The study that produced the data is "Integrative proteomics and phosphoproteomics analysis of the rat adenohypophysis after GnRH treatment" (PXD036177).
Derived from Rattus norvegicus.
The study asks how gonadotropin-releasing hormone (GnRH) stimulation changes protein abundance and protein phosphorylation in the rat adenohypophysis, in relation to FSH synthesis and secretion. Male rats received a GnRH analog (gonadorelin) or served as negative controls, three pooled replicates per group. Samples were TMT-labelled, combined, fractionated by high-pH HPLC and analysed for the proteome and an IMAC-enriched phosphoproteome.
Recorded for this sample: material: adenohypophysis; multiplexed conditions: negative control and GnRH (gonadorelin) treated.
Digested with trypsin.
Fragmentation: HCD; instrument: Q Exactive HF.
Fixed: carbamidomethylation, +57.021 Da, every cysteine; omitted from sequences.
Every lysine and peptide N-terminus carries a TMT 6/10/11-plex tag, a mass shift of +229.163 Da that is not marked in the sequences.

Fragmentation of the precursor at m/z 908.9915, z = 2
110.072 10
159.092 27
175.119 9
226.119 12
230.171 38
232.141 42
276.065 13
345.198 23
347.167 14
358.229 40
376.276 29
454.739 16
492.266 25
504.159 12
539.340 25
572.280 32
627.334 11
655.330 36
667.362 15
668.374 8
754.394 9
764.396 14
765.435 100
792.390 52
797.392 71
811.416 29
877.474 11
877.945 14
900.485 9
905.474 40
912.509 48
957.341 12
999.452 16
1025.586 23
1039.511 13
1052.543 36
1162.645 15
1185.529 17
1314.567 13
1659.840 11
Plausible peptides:
1. DFYHLFPEYK: 99%
Modified residues: only the fixed ones
Elemental formula: C84[13C]8H127N15[15N]2O21
Calculated mass: 1815.9602 Da
Precursor error: +4.6 ppm
Share of listed intensity explained: 54%
Backbone bonds with an ion: 8 of 9
Measured neutral mass: 1815.968 Da
Peak annotations:
| m/z | ion |
|---|---|
| 110.072 | immonium H |
| 230.171 | intact tag |
| 345.198 | b(1)+ |
| 376.276 | y(1)+ |
| 492.266 | b(2)+ |
| 539.340 | y(2)+ |
| 627.334 | a(3)+ |
| 655.330 | b(3)+ |
| 764.396 | a(4)+ |
| 765.435 | y(4)+ |
| 792.390 | b(4)+ |
| 877.474 | a(5)+ |
| 905.474 | b(5)+ |
| 912.509 | y(5)+ |
| 1025.586 | y(6)+ |
| 1052.543 | b(6)+ |
| 1162.645 | y(7)+ |